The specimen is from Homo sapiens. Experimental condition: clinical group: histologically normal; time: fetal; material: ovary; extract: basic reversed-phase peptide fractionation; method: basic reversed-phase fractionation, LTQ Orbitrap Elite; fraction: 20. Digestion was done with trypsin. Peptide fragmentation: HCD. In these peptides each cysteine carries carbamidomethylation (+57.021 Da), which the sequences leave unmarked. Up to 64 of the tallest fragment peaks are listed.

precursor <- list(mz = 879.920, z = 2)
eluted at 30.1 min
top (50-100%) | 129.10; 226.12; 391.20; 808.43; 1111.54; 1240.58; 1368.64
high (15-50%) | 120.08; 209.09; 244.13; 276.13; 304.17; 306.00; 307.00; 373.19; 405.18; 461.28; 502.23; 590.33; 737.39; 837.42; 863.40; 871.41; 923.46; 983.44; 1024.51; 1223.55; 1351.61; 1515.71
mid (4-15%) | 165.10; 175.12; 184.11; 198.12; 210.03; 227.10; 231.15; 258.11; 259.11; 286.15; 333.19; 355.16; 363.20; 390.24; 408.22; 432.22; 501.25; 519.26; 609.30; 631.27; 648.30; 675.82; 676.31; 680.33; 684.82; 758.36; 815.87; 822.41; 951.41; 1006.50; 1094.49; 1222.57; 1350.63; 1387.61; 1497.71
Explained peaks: 390.24 = y3 +SRK; 461.28 = y4 +A; 590.33 = y5 +E; 737.39 = y6 +F; 808.43 = y7 +A; 923.46 = y8 +D; 1024.51 = y9 +T; 1111.54 = y10 +S; 1240.58 = y11 +E; 1368.64 = y12 +Q; 684.82 = y12 2+; 1515.71 = y13 +F; 758.36 = y13 2+; 822.41 = y14 2+ +K; 244.13 = b2 +DK; 391.20 = b3 +F; 519.26 = b4 +Q; 648.30 = b5 +E; 951.41 = b8 +STD; 129.10 = y1-H2O; 1006.50 = y9-H2O; 1222.57 = y11-H2O; 1223.55 = y11-NH3; 1350.63 = y12-H2O; 1351.61 = y12-NH3; 675.82 = y12-H2O 2+; 676.31 = y12-NH3 2+; 226.12 = b2-H2O; 227.10 = b2-NH3; 373.19 = b3-H2O; 501.25 = b4-H2O; 502.23 = b4-NH3; 631.27 = b5-NH3; 363.20 = a3; 871.41 = precursor-NH3 2+; 258.11 = int. QE; 276.13 = int. FQ; 405.18 = int. FQE; 120.08 = imm. F
Best hit: DKFQESTDAFEASRK - 99%
Modified residues: none
Elemental formula: C75H115N21O28
Theoretical neutral mass: 1757.8220 Da
Measured neutral mass: 1757.825 Da